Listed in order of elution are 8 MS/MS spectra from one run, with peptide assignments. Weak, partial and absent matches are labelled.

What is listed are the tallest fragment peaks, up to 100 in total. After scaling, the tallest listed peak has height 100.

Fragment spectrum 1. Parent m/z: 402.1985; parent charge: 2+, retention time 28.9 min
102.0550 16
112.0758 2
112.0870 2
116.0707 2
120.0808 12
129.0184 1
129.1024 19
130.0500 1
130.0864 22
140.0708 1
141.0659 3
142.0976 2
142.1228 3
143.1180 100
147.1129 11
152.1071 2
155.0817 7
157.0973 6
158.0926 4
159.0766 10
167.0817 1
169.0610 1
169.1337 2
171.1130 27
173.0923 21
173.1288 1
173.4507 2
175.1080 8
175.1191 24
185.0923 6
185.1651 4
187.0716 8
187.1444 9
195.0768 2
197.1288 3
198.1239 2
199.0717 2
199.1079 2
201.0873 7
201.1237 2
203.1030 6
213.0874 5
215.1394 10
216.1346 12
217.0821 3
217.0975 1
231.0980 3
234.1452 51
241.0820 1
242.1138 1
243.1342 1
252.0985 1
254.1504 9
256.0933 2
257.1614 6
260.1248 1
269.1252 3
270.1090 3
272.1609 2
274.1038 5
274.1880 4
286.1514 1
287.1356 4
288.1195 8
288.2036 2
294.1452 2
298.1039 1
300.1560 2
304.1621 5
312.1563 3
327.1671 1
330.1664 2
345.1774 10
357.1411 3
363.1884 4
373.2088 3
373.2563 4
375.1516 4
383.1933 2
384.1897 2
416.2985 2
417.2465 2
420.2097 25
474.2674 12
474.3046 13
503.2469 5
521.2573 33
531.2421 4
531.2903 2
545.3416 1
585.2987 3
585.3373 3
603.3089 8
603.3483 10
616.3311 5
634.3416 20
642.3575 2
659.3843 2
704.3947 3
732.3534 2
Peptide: AEEGLER
Estimated probability: 90%
Runners-up: n/a
Formula: C32H54N10O14; Protein's organism: Fusobacterium nucleatum
Matched peaks: [(175.1191, "y1"), (173.0923, "a2"), (102.0550, "immonium E"), (474.2674, "y4"), (603.3089, "y5"), (201.0873, "b2"), (304.1621, "y2"), (158.0926, "y1-NH3"), (287.1356, "y2-NH3"), (585.2987, "y5-H2O"), (417.2465, "y3"), (732.3534, "y6"), (112.0870, "immonium R-NH3"), (286.1514, "y2-H2O")]

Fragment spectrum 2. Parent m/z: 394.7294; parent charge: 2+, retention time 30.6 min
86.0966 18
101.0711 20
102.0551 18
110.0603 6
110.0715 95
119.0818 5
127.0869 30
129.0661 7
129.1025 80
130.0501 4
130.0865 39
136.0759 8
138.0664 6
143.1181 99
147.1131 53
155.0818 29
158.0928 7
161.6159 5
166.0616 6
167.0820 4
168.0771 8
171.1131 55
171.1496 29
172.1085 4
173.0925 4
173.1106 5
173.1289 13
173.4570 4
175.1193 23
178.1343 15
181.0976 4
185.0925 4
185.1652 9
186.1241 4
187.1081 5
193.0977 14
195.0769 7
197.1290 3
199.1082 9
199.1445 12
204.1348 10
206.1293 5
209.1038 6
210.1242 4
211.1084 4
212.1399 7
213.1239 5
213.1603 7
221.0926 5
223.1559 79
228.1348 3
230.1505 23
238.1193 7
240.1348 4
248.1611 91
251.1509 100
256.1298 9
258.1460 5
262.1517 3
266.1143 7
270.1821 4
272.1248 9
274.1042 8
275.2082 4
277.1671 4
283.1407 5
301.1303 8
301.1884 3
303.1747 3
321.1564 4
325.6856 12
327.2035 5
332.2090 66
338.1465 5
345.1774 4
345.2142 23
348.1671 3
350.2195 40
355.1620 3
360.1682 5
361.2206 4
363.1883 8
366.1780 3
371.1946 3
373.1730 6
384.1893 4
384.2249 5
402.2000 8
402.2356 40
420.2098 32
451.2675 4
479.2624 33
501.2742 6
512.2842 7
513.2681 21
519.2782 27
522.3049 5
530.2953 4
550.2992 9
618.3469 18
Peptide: AVVVGDTK
Estimated probability: 99%
Runners-up: n/a
Formula: C34H61N9O12; Protein's organism: Fusobacterium nucleatum
Matched peaks: [(143.1181, "a2"), (248.1611, "y2"), (129.1025, "y1-H2O"), (171.1131, "b2"), (147.1131, "y1"), (130.0865, "y1-NH3"), (420.2098, "y4"), (519.2782, "y5"), (230.1505, "y2-H2O"), (618.3469, "y6"), (272.1248, "int. VGD"), (274.1042, "int. GDT"), (402.2000, "y4-H2O"), (363.1883, "y3"), (373.1730, "int. VGDT"), (345.1774, "y3-H2O"), (270.1821, "b3"), (371.1946, "int. VVGD")]

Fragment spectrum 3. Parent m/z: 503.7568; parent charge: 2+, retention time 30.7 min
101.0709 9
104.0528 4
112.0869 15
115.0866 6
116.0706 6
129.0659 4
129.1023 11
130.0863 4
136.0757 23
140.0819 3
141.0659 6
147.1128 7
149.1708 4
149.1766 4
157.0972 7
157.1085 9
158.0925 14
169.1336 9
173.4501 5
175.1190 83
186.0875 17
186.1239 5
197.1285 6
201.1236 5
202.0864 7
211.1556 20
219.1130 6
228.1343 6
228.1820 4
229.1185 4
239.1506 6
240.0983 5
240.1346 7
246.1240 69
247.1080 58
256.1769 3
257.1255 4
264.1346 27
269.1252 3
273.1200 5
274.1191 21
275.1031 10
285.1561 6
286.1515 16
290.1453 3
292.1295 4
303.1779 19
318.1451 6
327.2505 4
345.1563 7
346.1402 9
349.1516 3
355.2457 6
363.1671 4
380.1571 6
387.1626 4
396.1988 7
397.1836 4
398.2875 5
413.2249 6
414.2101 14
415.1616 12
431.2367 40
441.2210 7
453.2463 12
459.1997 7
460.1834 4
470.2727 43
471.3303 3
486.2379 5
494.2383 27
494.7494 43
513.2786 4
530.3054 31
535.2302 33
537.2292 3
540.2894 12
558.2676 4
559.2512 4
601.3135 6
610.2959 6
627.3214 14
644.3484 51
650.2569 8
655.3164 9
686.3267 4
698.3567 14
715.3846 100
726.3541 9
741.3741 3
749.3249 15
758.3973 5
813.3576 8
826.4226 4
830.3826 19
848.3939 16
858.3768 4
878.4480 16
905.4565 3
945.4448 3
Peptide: QYANVQQR
Estimated probability: 99%
Runners-up: n/a
Formula: C42H67N15O14
Matched peaks: [(715.3846, "y6"), (175.1190, "y1"), (644.3484, "y5"), (494.7494, "prec-H2O++"), (431.2367, "y3"), (530.3054, "y4"), (264.1346, "a2"), (136.0757, "immonium Y"), (274.1191, "b2-H2O"), (303.1779, "y2"), (186.0875, "int. AN"), (878.4480, "y7"), (286.1515, "y2-NH3"), (112.0869, "immonium R-NH3"), (414.2101, "y3-NH3"), (158.0925, "y1-NH3"), (627.3214, "y5-NH3"), (698.3567, "y6-NH3"), (275.1031, "b2-NH3"), (101.0709, "a1"), (157.1085, "y1-H2O"), (346.1402, "b3-NH3"), (459.1997, "b4-H2O"), (345.1563, "b3-H2O"), (228.1343, "int. VQ"), (413.2249, "y3-H2O"), (285.1561, "int. ANV"), (292.1295, "b2"), (513.2786, "y4-NH3"), (363.1671, "b3"), (558.2676, "b5-H2O"), (559.2512, "b5-NH3"), (686.3267, "b6-H2O"), (257.1255, "int. QQ"), (460.1834, "b4-NH3"), (349.1516, "int. YAN")]
Likely also present: RVVDMNDR (2+, m/z 502.75): b2 256.1769, y2 290.1453, b3 355.2457, b4 470.2727, y4 535.2302, b5 601.3135, y5 650.2569, y6 749.3249, b7 830.3826, y7 848.3939

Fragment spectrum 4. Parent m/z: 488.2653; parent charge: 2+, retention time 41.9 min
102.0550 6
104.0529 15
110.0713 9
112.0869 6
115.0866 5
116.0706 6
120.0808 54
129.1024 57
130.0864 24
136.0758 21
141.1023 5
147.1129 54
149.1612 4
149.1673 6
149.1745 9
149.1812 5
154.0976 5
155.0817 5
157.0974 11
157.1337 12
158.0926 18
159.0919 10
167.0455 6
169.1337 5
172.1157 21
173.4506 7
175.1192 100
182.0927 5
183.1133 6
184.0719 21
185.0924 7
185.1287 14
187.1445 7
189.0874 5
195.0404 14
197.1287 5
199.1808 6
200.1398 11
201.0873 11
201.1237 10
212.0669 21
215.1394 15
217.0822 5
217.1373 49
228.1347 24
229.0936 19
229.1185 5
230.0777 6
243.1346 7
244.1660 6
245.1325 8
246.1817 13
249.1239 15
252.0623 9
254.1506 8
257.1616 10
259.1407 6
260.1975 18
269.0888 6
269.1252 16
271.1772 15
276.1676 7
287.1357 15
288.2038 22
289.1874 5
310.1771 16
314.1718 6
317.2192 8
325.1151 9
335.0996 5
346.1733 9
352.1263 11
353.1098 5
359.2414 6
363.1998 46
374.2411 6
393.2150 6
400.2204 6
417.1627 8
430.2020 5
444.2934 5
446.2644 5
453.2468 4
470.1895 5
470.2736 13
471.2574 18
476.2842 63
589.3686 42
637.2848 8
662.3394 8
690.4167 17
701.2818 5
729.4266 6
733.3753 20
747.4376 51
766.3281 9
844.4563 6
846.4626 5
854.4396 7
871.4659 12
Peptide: NNGTLISTR
Estimated probability: 50%
Runners-up: NNGTILSTR [50%]
I/L variants: identical fragment masses.
Matched peaks for the leading candidate: [(175.1192, "y1"), (476.2842, "y4"), (747.4376, "y7"), (363.1998, "y3"), (589.3686, "y5"), (212.0669, "b2-NH3"), (229.0936, "b2"), (158.0926, "y1-NH3"), (690.4167, "y6"), (346.1733, "y3-NH3"), (276.1676, "y2"), (269.0888, "b3-NH3"), (259.1407, "y2-NH3"), (112.0869, "immonium R-NH3"), (729.4266, "y7-H2O"), (844.4563, "y8-NH3")]

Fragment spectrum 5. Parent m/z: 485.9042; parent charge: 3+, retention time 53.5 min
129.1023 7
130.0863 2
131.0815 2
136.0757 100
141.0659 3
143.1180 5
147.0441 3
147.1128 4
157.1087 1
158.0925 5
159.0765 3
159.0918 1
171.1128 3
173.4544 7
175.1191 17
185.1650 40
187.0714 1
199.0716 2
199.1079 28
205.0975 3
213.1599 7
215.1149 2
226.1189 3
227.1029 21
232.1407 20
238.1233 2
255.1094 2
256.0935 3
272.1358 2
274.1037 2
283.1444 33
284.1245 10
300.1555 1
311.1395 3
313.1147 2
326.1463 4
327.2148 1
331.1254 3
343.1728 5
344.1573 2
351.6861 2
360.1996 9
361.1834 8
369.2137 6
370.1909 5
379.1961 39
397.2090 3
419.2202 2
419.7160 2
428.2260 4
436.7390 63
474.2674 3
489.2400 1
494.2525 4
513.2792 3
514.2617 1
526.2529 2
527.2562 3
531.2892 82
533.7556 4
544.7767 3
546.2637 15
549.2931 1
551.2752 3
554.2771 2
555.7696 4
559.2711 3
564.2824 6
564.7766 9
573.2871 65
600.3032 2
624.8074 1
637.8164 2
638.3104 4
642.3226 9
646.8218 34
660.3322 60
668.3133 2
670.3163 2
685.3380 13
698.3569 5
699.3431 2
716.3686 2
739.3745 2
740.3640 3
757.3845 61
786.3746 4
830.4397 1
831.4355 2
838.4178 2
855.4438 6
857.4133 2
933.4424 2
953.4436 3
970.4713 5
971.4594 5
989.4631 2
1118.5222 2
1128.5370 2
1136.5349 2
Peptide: YFGTDGIRGEANR
Estimated probability: 99%
Runners-up: n/a
Formula: C62H94N20O21; Protein's organism: Fusobacterium nucleatum
Matched peaks: [(136.0757, "immonium Y"), (573.2871, "y11++"), (436.7390, "y8++"), (646.8218, "y12++"), (283.1444, "a2"), (175.1191, "y1"), (546.2637, "y5"), (685.3380, "y6-NH3"), (360.1996, "y3"), (564.7766, "y11-NH3++"), (855.4438, "y8-NH3"), (564.2824, "y11-H2O++"), (158.0925, "y1-NH3"), (970.4713, "y9-NH3"), (143.1180, "int. GI-CO"), (343.1728, "y3-NH3"), (428.2260, "y8-NH3++"), (494.2525, "y9++"), (638.3104, "y12-NH3++"), (544.7767, "y10++"), (331.1254, "int. GTDG"), (159.0765, "int. GT"), (205.0975, "int. FG"), (311.1395, "b2"), (171.1128, "int. GI"), (141.0659, "int. GT-H2O"), (256.0935, "int. GTD-H2O"), (351.6861, "y6++"), (131.0815, "int. GT-CO"), (272.1358, "y2-NH3"), (637.8164, "y12-H2O++"), (274.1037, "int. GTD"), (1128.5370, "y11-NH3"), (157.1087, "y1-H2O"), (489.2400, "y4"), (187.0714, "int. GE"), (327.2148, "int. GIR")]
Likely also present: LVPEGIEGR (2+, m/z 485.27): b2 213.1599, y2 232.1407, y3 361.1834, y4 474.2674, y5 531.2892, y6 660.3322, y7 757.3845

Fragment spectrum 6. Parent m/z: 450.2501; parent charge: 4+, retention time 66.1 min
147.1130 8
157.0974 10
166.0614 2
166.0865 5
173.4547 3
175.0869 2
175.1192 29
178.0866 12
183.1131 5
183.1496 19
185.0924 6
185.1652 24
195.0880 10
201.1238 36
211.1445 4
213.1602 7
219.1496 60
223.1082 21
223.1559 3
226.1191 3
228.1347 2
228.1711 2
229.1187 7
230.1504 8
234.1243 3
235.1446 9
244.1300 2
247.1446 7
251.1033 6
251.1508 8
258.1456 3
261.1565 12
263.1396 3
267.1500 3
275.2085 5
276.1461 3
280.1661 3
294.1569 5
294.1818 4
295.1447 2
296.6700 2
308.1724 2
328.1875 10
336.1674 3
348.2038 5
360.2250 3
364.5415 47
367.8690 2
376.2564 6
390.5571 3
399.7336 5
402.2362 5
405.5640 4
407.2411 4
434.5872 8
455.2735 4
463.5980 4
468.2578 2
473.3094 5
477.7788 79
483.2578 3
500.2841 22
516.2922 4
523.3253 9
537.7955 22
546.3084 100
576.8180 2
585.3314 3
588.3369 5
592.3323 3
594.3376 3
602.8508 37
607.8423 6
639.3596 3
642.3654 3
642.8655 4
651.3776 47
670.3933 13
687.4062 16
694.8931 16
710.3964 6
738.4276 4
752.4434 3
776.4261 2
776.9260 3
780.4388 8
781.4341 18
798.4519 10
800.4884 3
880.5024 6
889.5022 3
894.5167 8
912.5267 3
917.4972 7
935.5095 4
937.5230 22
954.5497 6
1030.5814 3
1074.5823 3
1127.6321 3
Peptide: FVYSPLHGVAARPVER
Estimated probability: 99%
Runners-up: n/a
Formula: C83H128N24O21; Protein's organism: Fusobacterium nucleatum
Matched peaks: [(546.3084, "y10++"), (477.7788, "y9++"), (219.1496, "a2"), (651.3776, "y12++"), (364.5415, "y10+++"), (602.8508, "y11++"), (201.1238, "int. VE-CO"), (175.1192, "y1"), (500.2841, "y4"), (537.7955, "y10-NH3++"), (937.5230, "y9-NH3"), (223.1082, "int. YS-CO"), (183.1496, "int. PL-CO"), (781.4341, "y7-NH3"), (694.8931, "y13++"), (195.0880, "int. HG"), (157.0974, "int. GV"), (235.1446, "int. VY-CO"), (251.1508, "int. LH"), (434.5872, "y12+++"), (247.1446, "b2"), (229.1187, "int. VE"), (710.3964, "y6-NH3"), (954.5497, "y9"), (185.0924, "int. SP"), (251.1033, "int. YS"), (880.5024, "y8-NH3"), (348.2038, "int. PLH"), (294.1569, "int. HGV"), (399.7336, "y7++"), (402.2362, "y11+++"), (463.5980, "y13+++"), (642.8655, "y12-NH3++"), (407.2411, "int. LHGV"), (211.1445, "int. PL"), (263.1396, "int. VY"), (483.2578, "y4-NH3"), (223.1559, "int. LH-CO"), (776.9260, "y14++ isotope"), (639.3596, "y5-NH3"), (642.3654, "y12-H2O++"), (594.3376, "y11-NH3++"), (1074.5823, "y10-NH3"), (308.1724, "int. LHG"), (228.1347, "int. GVA"), (776.4261, "y14++")]

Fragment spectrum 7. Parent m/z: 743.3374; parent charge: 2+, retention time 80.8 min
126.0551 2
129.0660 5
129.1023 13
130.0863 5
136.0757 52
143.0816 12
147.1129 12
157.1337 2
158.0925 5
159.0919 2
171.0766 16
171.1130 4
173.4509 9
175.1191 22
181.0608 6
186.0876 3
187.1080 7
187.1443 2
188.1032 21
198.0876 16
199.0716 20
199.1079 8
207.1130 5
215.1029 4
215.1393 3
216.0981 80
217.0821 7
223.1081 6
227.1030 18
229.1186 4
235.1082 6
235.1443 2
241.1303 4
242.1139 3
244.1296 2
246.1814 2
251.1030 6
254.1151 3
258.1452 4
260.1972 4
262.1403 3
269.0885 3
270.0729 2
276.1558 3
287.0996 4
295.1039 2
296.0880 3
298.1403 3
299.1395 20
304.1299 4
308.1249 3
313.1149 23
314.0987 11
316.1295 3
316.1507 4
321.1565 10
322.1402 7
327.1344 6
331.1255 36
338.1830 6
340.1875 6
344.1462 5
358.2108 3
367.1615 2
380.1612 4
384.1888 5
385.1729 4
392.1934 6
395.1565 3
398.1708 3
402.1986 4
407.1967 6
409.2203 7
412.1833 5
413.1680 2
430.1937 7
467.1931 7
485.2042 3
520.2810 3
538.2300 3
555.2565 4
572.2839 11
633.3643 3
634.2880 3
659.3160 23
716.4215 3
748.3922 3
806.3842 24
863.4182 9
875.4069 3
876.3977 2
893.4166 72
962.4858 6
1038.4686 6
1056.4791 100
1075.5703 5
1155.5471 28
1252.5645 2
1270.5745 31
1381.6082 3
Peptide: NTDVYSFSYAYR
Estimated probability: 99%
Runners-up: n/a
Formula: C68H92N16O22; Protein's organism: Fusobacterium nucleatum
Matched peaks: [(1056.4791, "y8"), (216.0981, "b2"), (893.4166, "y7"), (136.0757, "immonium Y"), (331.1255, "b3"), (1270.5745, "y10"), (1155.5471, "y9"), (806.3842, "y6"), (313.1149, "b3-H2O"), (659.3160, "y5"), (175.1191, "y1"), (188.1032, "a2"), (199.0716, "b2-NH3"), (198.0876, "b2-H2O"), (314.0987, "b3-NH3"), (572.2839, "y4"), (321.1565, "y2-NH3"), (187.1080, "int. DV-CO"), (217.0821, "int. TD"), (322.1402, "int. SFS"), (409.2203, "y3"), (430.1937, "b4"), (223.1081, "int. YS-CO"), (251.1030, "int. YS"), (235.1082, "int. SF"), (338.1830, "y2"), (392.1934, "y3-NH3"), (1038.4686, "y8-H2O"), (207.1130, "int. SF-CO"), (412.1833, "b4-H2O"), (158.0925, "y1-NH3"), (316.1507, "int. TDV"), (402.1986, "a4"), (215.1029, "int. DV"), (380.1612, "int. YSF-H2O"), (304.1299, "int. SFS-H2O"), (555.2565, "y4-NH3"), (485.2042, "int. YSFS"), (298.1403, "int. TDV-H2O"), (875.4069, "y7-H2O"), (398.1708, "int. YSF"), (1252.5645, "y10-H2O"), (876.3977, "y7-NH3"), (413.1680, "b4-NH3")]

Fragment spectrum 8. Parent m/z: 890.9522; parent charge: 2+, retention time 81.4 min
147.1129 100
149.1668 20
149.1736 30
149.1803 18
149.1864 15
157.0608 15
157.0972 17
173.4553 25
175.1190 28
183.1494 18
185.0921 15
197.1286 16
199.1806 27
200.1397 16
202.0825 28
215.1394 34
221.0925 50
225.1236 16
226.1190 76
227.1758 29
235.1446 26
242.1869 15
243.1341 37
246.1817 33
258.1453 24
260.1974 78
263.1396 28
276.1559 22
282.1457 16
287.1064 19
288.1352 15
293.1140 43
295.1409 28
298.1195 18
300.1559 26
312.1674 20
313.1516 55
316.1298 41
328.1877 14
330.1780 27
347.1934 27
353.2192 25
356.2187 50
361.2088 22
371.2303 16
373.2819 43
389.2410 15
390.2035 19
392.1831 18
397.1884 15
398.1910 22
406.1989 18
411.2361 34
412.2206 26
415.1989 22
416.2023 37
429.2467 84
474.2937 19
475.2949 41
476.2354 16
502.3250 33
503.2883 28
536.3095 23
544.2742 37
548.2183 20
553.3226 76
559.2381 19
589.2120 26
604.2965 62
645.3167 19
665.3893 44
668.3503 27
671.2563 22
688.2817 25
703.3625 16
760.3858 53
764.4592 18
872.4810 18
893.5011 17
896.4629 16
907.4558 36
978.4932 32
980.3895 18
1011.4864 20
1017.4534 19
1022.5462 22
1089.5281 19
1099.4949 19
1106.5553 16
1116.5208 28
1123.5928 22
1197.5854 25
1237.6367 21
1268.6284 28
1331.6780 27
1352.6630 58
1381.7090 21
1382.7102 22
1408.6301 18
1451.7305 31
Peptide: SNKVDNTEEVYEILK
Estimated probability: 99%
Runners-up: n/a
Formula: C77H125N19O29; Protein's organism: Fusobacterium nucleatum
Matched peaks: [(147.1129, "y1"), (429.2467, "b4"), (260.1974, "y2"), (1352.6630, "y11"), (313.1516, "b3-NH3"), (356.2187, "int. EIL"), (665.3893, "y5"), (373.2819, "y3"), (544.2742, "b5"), (411.2361, "b4-H2O"), (502.3250, "y4"), (1451.7305, "y12"), (1116.5208, "b10"), (202.0825, "b2"), (330.1780, "b3"), (412.2206, "b4-NH3"), (1123.5928, "y9"), (1022.5462, "y8"), (1237.6367, "y10"), (312.1674, "b3-H2O"), (1017.4534, "b9"), (1099.4949, "b10-NH3"), (406.1989, "int. YEI"), (1408.6301, "b12"), (392.1831, "int. EVY"), (764.4592, "y6"), (893.5011, "y7"), (1106.5553, "y9-NH3"), (242.1869, "y2-H2O")]

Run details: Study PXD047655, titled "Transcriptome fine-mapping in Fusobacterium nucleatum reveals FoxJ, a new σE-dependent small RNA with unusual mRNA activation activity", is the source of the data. Organism of origin: Fusobacterium nucleatum subsp. nucleatum ATCC 23726. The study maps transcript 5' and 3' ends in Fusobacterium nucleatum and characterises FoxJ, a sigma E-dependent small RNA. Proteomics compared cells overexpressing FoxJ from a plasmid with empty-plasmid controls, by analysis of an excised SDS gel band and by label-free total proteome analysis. Sample details: strain: ATCC 23726; material: cells; genome: NZ_CP028109.1. Protease: trypsin. The spectra come from Orbitrap Fusion, and fragmentation was by HCD.